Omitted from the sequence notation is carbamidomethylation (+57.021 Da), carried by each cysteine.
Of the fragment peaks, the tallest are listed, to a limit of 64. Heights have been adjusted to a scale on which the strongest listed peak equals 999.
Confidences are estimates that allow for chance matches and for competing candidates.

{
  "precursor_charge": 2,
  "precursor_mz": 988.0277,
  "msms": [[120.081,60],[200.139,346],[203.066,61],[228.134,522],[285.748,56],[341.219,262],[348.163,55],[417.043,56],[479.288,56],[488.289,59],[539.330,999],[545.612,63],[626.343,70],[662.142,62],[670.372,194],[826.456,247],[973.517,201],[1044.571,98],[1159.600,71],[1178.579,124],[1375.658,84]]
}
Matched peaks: 120.081 immonium F, 200.139 a2, 228.134 b2, 341.219 b3, 488.289 b4, 539.330 y5, 670.372 y6, 826.456 y8, 973.517 y9, 1044.571 y10, 1159.600 y11
ID: NIIFLTNDAFGVMPPVAR, probability 99%
PTMs: none | Elemental formula: C91H143N23O24S | Calculated monoisotopic mass: 1974.0397 Da | Protein: Phosphoenolpyruvate carboxykinase (ATP), glycosomal (P13735) | Species: Trypanosoma brucei

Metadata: Source species: Trypanosoma brucei. Digest: trypsin. Run on Q Exactive. These are deconvoluted peaks, so an ion of higher charge, the precursor included, can appear at its 1+ m/z.